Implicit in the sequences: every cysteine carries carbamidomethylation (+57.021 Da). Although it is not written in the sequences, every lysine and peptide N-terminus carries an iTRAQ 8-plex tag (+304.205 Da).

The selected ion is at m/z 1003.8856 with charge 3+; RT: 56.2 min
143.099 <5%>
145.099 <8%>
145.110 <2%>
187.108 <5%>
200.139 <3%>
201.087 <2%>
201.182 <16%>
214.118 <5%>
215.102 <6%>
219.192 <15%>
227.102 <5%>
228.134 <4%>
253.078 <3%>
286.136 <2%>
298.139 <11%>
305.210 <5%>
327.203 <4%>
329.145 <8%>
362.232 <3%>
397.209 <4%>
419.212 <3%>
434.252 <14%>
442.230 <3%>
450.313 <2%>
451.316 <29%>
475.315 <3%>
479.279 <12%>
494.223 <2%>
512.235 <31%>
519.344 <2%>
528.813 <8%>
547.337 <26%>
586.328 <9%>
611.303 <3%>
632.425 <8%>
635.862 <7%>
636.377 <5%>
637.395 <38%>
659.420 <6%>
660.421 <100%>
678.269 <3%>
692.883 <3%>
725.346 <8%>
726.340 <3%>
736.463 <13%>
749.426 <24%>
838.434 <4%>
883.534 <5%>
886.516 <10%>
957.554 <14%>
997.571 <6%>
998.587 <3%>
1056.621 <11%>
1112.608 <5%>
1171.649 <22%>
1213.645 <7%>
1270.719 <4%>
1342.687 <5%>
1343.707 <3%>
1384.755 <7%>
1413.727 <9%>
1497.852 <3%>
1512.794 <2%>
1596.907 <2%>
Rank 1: ELIPEAVDVNLVAETDNFVWK (prob. 99%)
Mods: only the fixed ones | Elemental formula: C124[13C]14H217N31[15N]2O41 | Monoisotopic mass: 3008.6320 Da | Explained intensity: 73% | Bond coverage: 19 of 20 | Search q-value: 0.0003 | From protein: Lethal(2) giant larvae protein-like protein (C7M84_014746, A0A3R7LXJ7) | Residues: 462-482 | Residues whose order the peaks leave open: P4-E5
Annotation: 660.421: b3 | 637.395: y2 | 512.235: int PEAVD | 451.316: y1 | 547.337: b2 | 1171.649: b8 | 434.252: b1 | 957.554: b6 | 736.463: y3 | 1056.621: b7 | 298.139: int PEA | 886.516: b5 | 1413.727: y9 | 329.145: int DVN | 632.425: a3 | 1213.645: y7 | 1384.755: b10 | 997.571: y5 | 215.102: int VD | 1112.608: y6 | 1342.687: y8 | 227.102: int PE | 883.534: y4 | 214.118: int VN | 305.210: tag ion | 187.108: int VD-CO | 1270.719: b9 | 327.203: int VNL | 228.134: int NL | 397.209: int PEAV | 200.139: int NL-CO | 611.303: int PEAVDV | 442.230: int DVNL | 1497.852: b11 | 1596.907: b12 | 286.136: int AVD | 1512.794: y10 | 201.087: int EA | 519.344: a2

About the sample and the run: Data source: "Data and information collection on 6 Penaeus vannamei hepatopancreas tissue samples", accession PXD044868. Source species: Penaeus vannamei. Experimental condition: material: hepatopancreas; treatment: white spot syndrome virus infection; time: 12 h post infection. Digestion: trypsin. For these measurements the instrument was Q Exactive HF.